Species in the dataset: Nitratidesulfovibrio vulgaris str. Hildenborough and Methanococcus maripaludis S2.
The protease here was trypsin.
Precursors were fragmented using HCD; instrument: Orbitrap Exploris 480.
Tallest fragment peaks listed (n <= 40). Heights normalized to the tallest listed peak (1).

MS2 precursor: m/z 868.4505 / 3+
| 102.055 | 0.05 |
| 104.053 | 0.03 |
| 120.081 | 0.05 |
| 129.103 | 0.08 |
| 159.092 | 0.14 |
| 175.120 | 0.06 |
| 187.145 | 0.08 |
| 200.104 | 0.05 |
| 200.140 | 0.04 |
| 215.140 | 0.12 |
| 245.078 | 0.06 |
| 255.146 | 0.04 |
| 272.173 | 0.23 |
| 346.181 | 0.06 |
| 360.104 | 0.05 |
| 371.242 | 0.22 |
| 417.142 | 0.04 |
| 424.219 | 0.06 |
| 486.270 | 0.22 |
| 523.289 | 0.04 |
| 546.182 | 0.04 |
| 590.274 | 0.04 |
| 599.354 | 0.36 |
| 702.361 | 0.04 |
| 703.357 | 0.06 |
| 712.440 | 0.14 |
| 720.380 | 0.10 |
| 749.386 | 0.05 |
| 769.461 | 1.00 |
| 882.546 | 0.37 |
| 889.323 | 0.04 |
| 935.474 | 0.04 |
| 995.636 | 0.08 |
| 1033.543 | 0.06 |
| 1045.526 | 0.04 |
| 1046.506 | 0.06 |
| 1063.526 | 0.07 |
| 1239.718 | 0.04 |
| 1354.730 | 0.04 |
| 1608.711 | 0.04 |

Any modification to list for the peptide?
No modifications to list.

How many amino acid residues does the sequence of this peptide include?
23 residues in total.

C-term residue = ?
Arginine (R).

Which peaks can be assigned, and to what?
* 175.120 = y1 +R
* 272.173 = y2 +P
* 371.242 = y3 +V
* 486.270 = y4 +D
* 599.354 = y5 +L
* 712.440 = y6 +I
* 769.461 = y7 +G
* 882.546 = y8 +L
* 995.636 = y9 +L
* 1354.730 = y12 +DDE
* 215.140 = b2 +TL
* 346.181 = b3 +M
* 720.380 = b6 +FNI
* 935.474 = b8 +NT
* 1063.526 = b10 +GA
* 1608.711 = b14
* 255.146 = y2-NH3
* 590.274 = b5-NH3
* 702.361 = b6-H2O
* 703.357 = b6-NH3
* 1045.526 = b10-H2O
* 1046.506 = b10-NH3
* 187.145 = a2
* 245.078 = int DE
* 360.104 = int DDE
* 417.142 = int WDD
* 546.182 = int WDDE
* 102.055 = immonium E
* 104.053 = immonium M
* 120.081 = immonium F
* 159.092 = immonium W

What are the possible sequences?
TLMFNINTGAWDDELLGILDVPR, 99%

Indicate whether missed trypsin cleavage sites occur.
Missed cleavages: none.

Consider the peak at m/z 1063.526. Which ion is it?
m/z 1063.526 is labelled b10, which refers to the first 10 residues (TLMFNINTGA), charge 1+.

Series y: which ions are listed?
y1, y2, y3, y4, y5, y6, y7, y8, y9 and y12.